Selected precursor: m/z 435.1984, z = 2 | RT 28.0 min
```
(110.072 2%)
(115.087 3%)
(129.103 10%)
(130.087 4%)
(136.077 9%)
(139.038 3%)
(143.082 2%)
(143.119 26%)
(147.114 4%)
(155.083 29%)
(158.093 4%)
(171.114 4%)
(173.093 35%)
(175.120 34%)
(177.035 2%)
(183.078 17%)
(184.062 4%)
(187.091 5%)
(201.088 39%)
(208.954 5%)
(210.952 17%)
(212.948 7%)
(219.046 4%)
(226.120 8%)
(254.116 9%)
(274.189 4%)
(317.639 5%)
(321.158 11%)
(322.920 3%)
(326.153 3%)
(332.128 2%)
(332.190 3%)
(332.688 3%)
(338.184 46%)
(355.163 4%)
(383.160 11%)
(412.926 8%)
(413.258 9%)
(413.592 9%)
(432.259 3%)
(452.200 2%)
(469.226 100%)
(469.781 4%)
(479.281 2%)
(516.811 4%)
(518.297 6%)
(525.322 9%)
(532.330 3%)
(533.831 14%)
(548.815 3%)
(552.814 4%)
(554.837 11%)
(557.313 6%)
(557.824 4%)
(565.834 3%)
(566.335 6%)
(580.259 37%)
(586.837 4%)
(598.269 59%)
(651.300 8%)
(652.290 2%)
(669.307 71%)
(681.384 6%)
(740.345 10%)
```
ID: EAAEMYR
Est. probability: 0.99
Mods: none | Theoretical neutral mass: 868.3749 Da | Error: +8.4 ppm | Explained intensity: 65% | Cleavages seen: 6 of 6 | Protein match: Uridine 5'-monophosphate synthase (UMPS, P11172) | Location: 461-467 | Protein's organism: Homo sapiens | Order not shown by the fragments: none
Peaks accounted for:
| m/z | ion |
|---|---|
| 175.12 | y1 |
| 338.18 | y2 |
| 469.23 | y3 |
| 598.27 | y4 |
| 669.31 | y5 |
| 740.35 | y6 |
| 201.09 | b2 |
| 158.09 | y1-NH3 |
| 321.16 | y2-NH3 |
| 452.20 | y3-NH3 |
| 580.26 | y4-H2O |
| 651.30 | y5-H2O |
| 326.15 | y5-H2O 2+ |
| 183.08 | b2-H2O |
| 254.12 | b3-H2O |
| 383.16 | b4-H2O |
| 173.09 | a2 |
| 115.09 | internal AA-CO |
| 143.08 | internal AA |
| 332.13 | internal AEM |
| 136.08 | imm(Y) |

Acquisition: Taxon: Homo sapiens. The spectra were recorded with HCD fragmentation.